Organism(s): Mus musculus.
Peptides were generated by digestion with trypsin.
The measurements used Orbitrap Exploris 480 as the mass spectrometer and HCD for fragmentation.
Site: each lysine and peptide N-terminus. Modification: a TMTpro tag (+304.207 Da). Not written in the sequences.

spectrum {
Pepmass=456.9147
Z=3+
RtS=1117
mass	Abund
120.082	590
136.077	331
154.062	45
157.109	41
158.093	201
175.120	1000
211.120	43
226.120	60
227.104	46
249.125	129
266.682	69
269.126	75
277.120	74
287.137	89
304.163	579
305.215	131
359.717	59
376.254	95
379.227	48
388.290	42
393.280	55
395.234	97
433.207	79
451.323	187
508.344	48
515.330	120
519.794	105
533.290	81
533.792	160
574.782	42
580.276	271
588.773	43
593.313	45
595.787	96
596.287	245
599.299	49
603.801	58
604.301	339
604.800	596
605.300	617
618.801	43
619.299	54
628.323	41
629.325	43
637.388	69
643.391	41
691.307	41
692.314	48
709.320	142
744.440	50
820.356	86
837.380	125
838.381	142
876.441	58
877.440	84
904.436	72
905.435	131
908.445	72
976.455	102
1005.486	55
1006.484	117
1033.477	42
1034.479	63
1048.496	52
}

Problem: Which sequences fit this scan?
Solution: ARQEFEER
Conf.: 99%
Other candidates: none close

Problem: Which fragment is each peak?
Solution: imm F (120.082), y1-H2O (157.109), y1-NH3 (158.093), y1 (175.120), EF-CO internal (249.125), b2 2+ (266.682), EF internal (277.120), y2-NH3 (287.137), y2 (304.163), cleaved tag (305.215), b1 (376.254), b4 2+ (395.234), y3 (433.207), b2-NH3 (515.330), b6 2+ (533.290), y4 (580.276), b3-NH3 (643.391), y5-H2O (691.307), y5 (709.320), y6-NH3 (820.356), y6 (837.380), y7-NH3 (976.455)

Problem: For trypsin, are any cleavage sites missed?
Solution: 1 found, after R2.